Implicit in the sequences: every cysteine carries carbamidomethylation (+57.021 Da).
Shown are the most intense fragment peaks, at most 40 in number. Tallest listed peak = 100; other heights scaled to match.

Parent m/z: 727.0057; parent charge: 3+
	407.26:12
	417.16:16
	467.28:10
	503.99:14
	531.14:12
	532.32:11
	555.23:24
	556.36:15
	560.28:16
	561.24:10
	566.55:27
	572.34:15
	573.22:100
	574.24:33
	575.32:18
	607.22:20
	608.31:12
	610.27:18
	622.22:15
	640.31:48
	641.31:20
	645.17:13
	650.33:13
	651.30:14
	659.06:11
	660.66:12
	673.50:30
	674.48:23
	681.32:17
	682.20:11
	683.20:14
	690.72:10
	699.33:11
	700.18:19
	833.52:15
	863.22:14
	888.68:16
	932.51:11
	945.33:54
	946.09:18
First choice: [Formyl]-M[Oxidation]REIVCVQAGQCGNQIGSK
Confidence in the match: probable, 85%
Mods: formylation on the N-terminus and oxidation on M1 | Elemental formula: C86H147N29O31S3 | Monoisotopic mass: 2177.9980 Da | Precursor neutral mass: 2177.995 Da | Order not fixed by the main ion series: M1-V5, G10-Q11, C12-Q15, G17-K19
Fragment matches: 945.33 is b16^2+; 673.50 is b5; 566.55 is b9^2+; 560.28 is y11^2+; 888.68 is b15^2+; 833.52 is b6; 531.14 is b8^2+; 659.06 is b11^2+; 932.51 is b7

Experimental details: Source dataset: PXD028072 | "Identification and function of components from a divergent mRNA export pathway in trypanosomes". Taxon: Trypanosoma cruzi Dm28c. The study looks for protein interactors of the mRNA export factors TcSub2 and TceIF4AIII in Trypanosoma cruzi, to find new parts of the trypanosome mRNA maturation and export machinery. Each bait purification is paired with a wild-type control purification. Experimental condition: strain: Dm28c; treatment: pull-down bait TceIF4AIII. Proteolytic enzyme: trypsin. Source instrument: LTQ Orbitrap XL ETD. Fragment tolerance: 0.5 m/z.